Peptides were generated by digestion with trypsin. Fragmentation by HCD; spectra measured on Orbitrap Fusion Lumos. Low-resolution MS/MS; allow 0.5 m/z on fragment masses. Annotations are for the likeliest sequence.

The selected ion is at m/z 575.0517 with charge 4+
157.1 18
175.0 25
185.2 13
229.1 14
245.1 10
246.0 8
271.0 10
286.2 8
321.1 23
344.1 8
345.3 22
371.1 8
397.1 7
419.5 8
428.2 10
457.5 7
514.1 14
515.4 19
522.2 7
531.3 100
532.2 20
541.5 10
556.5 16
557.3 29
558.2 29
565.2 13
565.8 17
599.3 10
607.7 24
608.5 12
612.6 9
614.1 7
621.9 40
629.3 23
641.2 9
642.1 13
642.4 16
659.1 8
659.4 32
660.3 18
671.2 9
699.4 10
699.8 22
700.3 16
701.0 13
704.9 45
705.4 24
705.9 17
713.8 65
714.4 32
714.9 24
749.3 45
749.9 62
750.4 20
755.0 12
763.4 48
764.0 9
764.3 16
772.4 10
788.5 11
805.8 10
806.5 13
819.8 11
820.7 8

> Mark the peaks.
175.0: y1+, 345.3: y3+, 531.3: y5+, 532.2: y5+ isotope, 621.9: b10++, 629.3: b5+, 642.4: y6-NH3+, 659.4: y6+, 704.9: b12-H2O++, 713.8: b12++, 763.4: b13++, 772.4: y7+

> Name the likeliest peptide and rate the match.
1. RLEDDERQSIPSVLQGEVAR	high

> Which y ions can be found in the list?
y1, y3, y5, y6 and y7.

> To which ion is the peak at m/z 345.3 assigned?
That's y3+ at m/z 345.3, in other words the last 3 residues (VAR), charge 1+.